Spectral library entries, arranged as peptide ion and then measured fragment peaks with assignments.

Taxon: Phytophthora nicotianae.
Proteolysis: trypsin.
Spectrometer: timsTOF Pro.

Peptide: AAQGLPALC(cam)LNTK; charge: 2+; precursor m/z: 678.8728
<peaks>
214.121 : 1%,
271.148 : 2%,
285.120 : 2%,
299.180 : 2%,
327.203 : 1%,
342.214 : 1%,
353.186 : 4%,
362.202 : 2% <y3>,
370.215 : 2%,
398.209 : 1%,
413.253 : 11% <a5>,
424.224 : 1% <b5-NH3>,
441.248 : 13% <b5>,
459.257 : 1%,
475.278 : 2% <y4>,
563.284 : 1%,
566.781 : 1%,
580.284 : 1%,
623.290 : 1%,
635.319 : 4% <y5>,
643.347 : 2% <y12 2+>,
655.327 : 3%,
673.382 : 3%,
705.359 : 1%,
722.400 : 1%,
748.404 : 4% <y6>,
770.384 : 2%,
780.871 : 1%,
791.440 : 2%,
798.385 : 6%,
806.416 : 1%,
808.443 : 1%,
819.440 : 4% <y7>,
822.415 : 1%,
859.452 : 4%,
898.478 : 2% <y8-H2O>,
899.481 : 2% <y8-NH3>,
901.494 : 1%,
916.495 : 100% <y8>,
919.501 : 3%,
944.500 : 2%,
948.499 : 2%,
974.496 : 1%,
988.501 : 7%,
1030.587 : 4%,
1045.570 : 1%,
1047.569 : 2%,
1086.607 : 18% <y10>,
1108.590 : 2%,
1196.642 : 4% <y11-H2O>,
1214.664 : 7% <y11>,
1216.678 : 2%,
1339.714 : 4%,
1357.724 : 3%,
1566.721 : 1%,
1692.850 : 2%,
1708.840 : 11%,
1821.940 : 9%,
1876.976 : 1%,
1891.986 : 12%
</peaks>
Chance of being right: 0.99

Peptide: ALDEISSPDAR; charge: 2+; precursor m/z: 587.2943
<peaks>
246.160 : 9% <y2>,
341.147 : 3%,
358.160 : 4% <int(LDE)>,
386.172 : 6%,
401.189 : 5%,
405.245 : 3%,
408.718 : 4%,
409.217 : 11%,
429.200 : 11% <b4>,
458.229 : 21% <y4>,
479.259 : 5%,
481.251 : 4%,
481.670 : 3%,
506.275 : 3%,
508.245 : 4%,
514.282 : 10%,
524.311 : 6%,
528.362 : 4%,
531.292 : 12%,
538.302 : 5%,
543.250 : 7% <y10-NH3 2+>,
545.281 : 16%,
556.284 : 6%,
562.692 : 4%,
565.285 : 4%,
568.257 : 7%,
574.631 : 5%,
578.777 : 8% <p-NH3 2+>,
618.322 : 11%,
625.309 : 8%,
632.304 : 89% <y6>,
634.309 : 4%,
644.292 : 7%,
668.307 : 4%,
692.372 : 5%,
694.368 : 3%,
697.319 : 6%,
701.368 : 8%,
703.342 : 15%,
719.366 : 17%,
725.424 : 12%,
745.387 : 14% <y7>,
769.462 : 4%,
789.419 : 100%,
797.427 : 5%,
816.421 : 61%,
847.464 : 6%,
860.484 : 20%,
874.424 : 22% <y8>,
889.409 : 8%,
899.452 : 5%,
913.405 : 4%,
927.457 : 11%,
931.489 : 5%,
941.445 : 4%,
945.469 : 11%,
963.451 : 12%,
989.463 : 57% <y9>,
999.437 : 5%,
1012.428 : 4%,
1060.514 : 6%,
1083.608 : 7%,
1173.541 : 55%,
1175.592 : 19%
</peaks>
Chance of being right: 0.99

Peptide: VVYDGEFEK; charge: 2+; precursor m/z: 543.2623
<peaks>
276.154 : 1% <y2>,
278.124 : 3%,
283.181 : 2%,
387.216 : 1%,
395.161 : 1%,
431.151 : 1%,
434.223 : 1%,
437.177 : 2%,
452.226 : 2%,
466.162 : 3%,
481.732 : 2%,
494.234 : 2%,
497.252 : 3%,
505.288 : 1%,
511.755 : 2%,
516.300 : 2%,
520.226 : 3%,
520.332 : 3%,
521.263 : 1%,
521.771 : 2%,
525.768 : 2%,
528.209 : 1%,
533.777 : 6%,
570.306 : 4%,
578.212 : 2%,
581.778 : 2%,
594.228 : 2%,
609.290 : 20% <y5>,
612.243 : 3%,
627.354 : 1%,
662.804 : 1%,
666.261 : 2%,
677.414 : 1%,
683.314 : 4%,
693.287 : 2%,
705.358 : 1%,
713.279 : 2%,
724.317 : 27% <y6>,
739.311 : 1%,
741.294 : 2%,
741.383 : 1%,
746.404 : 3%,
761.434 : 3%,
775.391 : 4%,
786.444 : 1%,
789.363 : 1%,
808.517 : 1%,
812.443 : 1%,
818.435 : 1%,
860.360 : 2%,
869.692 : 2%,
871.396 : 1%,
882.436 : 3%,
887.383 : 100% <y7>,
898.359 : 1%,
905.443 : 2%,
922.462 : 1%,
927.467 : 1%,
929.482 : 2%,
940.457 : 1%,
955.478 : 1%,
986.453 : 18% <y8>,
1010.466 : 2%,
1167.464 : 1%
</peaks>
Chance of being right: 0.99

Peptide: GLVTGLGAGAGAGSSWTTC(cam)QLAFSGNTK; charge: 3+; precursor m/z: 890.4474
<peaks>
270.183 : 10% <b3>,
419.230 : 12% <y4>,
428.255 : 8% <b5>,
437.259 : 8%,
455.251 : 10%,
506.254 : 12% <y5>,
513.340 : 12% <a6>,
528.300 : 8%,
541.332 : 13% <b6>,
598.359 : 27% <b7>,
635.343 : 8%,
651.378 : 9% <b8-H2O>,
653.333 : 67% <y6>,
655.320 : 10% <y12-H2O 2+>,
657.853 : 8%,
664.746 : 11%,
665.337 : 9%,
669.392 : 13% <b8>,
671.336 : 13%,
722.362 : 14%,
724.373 : 58% <y7>,
753.808 : 8%,
763.326 : 8%,
764.882 : 8%,
769.459 : 11%,
782.340 : 9%,
792.387 : 10%,
798.429 : 21%,
801.372 : 10%,
814.349 : 11%,
837.452 : 49% <y8>,
856.139 : 9%,
857.367 : 11%,
868.422 : 11%,
874.335 : 10%,
909.449 : 13%,
917.925 : 8%,
965.514 : 28% <y9>,
968.441 : 15%,
1001.968 : 16%,
1008.977 : 13%,
1020.450 : 11%,
1022.464 : 8%,
1121.565 : 10%,
1126.529 : 17%,
1138.603 : 12% <b15-H2O>,
1156.611 : 12% <b15>,
1226.595 : 11% <y11>,
1324.660 : 20% <b16-H2O>,
1397.681 : 8%,
1415.728 : 21%,
1537.657 : 8%,
1654.740 : 12%,
1687.771 : 26% <y15>,
1777.838 : 20%,
1778.841 : 69%,
1782.705 : 22%,
1783.482 : 64%,
1783.708 : 100%,
1843.868 : 12%,
1851.049 : 15%,
1945.922 : 21% <b21>,
2298.046 : 14%,
2402.131 : 10%
</peaks>
Chance of being right: 0.99

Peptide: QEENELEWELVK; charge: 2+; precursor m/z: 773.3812
<peaks>
258.109 : 2% <b2>,
286.192 : 1%,
345.107 : 2%,
359.268 : 3% <y3>,
444.175 : 2%,
484.173 : 3% <b4-NH3>,
488.315 : 3% <y4>,
540.231 : 2%,
556.318 : 1%,
596.191 : 2%,
598.725 : 1%,
613.214 : 7% <b5-NH3>,
614.211 : 12%,
614.315 : 2%,
616.313 : 2%,
619.300 : 3%,
630.241 : 1% <b5>,
663.324 : 2%,
671.348 : 1%,
674.387 : 11% <y5>,
686.844 : 2%,
715.333 : 2%,
718.327 : 6%,
720.763 : 2%,
723.967 : 2%,
726.297 : 5% <b6-NH3>,
743.279 : 2%,
751.824 : 2%,
755.365 : 7%,
756.862 : 2%,
765.296 : 2%,
765.369 : 5%,
785.418 : 2% <y6-H2O>,
791.382 : 2%,
803.433 : 14% <y6>,
817.387 : 2%,
838.321 : 3%,
855.336 : 6% <b7-NH3>,
872.366 : 3% <b7>,
904.453 : 2%,
913.358 : 2%,
916.523 : 8% <y7>,
960.543 : 2%,
961.535 : 3%,
1003.540 : 2%,
1019.449 : 4%,
1027.553 : 2% <y8-H2O>,
1030.461 : 2%,
1041.406 : 2% <b8-NH3>,
1045.560 : 5% <y8>,
1103.601 : 2%,
1106.566 : 1%,
1124.561 : 2%,
1152.476 : 2%,
1159.599 : 10% <y9>,
1169.483 : 4% <b9-H2O>,
1237.584 : 1%,
1245.526 : 2%,
1274.600 : 2%,
1288.646 : 5% <y10>,
1299.584 : 1%,
1363.637 : 1%,
1527.735 : 77%,
1545.739 : 100% <p>
</peaks>
Chance of being right: 0.99